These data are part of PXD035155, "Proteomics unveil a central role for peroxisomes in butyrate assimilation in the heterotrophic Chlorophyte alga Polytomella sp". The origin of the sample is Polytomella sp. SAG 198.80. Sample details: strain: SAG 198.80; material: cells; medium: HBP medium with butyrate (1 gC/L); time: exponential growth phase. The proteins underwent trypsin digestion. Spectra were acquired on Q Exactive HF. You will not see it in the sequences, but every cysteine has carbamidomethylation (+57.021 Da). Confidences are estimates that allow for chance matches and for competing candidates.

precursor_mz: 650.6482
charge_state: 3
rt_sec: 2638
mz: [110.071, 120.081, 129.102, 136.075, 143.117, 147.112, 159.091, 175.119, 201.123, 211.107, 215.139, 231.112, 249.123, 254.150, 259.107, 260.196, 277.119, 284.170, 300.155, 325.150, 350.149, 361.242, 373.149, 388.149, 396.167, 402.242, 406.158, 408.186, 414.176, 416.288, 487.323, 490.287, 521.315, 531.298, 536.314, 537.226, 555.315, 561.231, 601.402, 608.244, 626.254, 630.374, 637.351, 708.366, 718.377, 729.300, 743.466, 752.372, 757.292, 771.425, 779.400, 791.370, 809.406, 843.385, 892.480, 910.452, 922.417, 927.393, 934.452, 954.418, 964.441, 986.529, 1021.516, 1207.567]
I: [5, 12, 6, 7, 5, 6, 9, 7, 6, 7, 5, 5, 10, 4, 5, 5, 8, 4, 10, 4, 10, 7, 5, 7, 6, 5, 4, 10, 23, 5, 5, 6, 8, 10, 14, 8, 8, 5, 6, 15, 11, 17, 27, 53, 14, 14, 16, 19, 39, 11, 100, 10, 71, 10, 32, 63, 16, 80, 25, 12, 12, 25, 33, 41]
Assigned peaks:
147.112	y1
260.196	y2
361.242	y3
490.287	y4
637.351	y5
752.372	y6
809.406	y7
910.452	y8
277.119	b2
414.176	b3
626.254	b5
757.292	b6
927.393	b8
129.102	y1-H2O
259.107	b2-H2O
396.167	b3-H2O
608.244	b5-H2O
249.123	a2
729.300	a6
110.071	imm(H)
120.081	imm(F)
Plausible peptides:
#1 EFHPDMIGLTGDFETIK	99%
Elemental formula: C88H132N20O28S
Calculated mass: 1948.9241 Da
Precursor mass error: -0.7 ppm
Matched intensity: 42%
Bond coverage: 13 of 16
Neutral mass: 1948.923 Da
Stretches of unproven order: E1-F2, P4-D5, I7-G8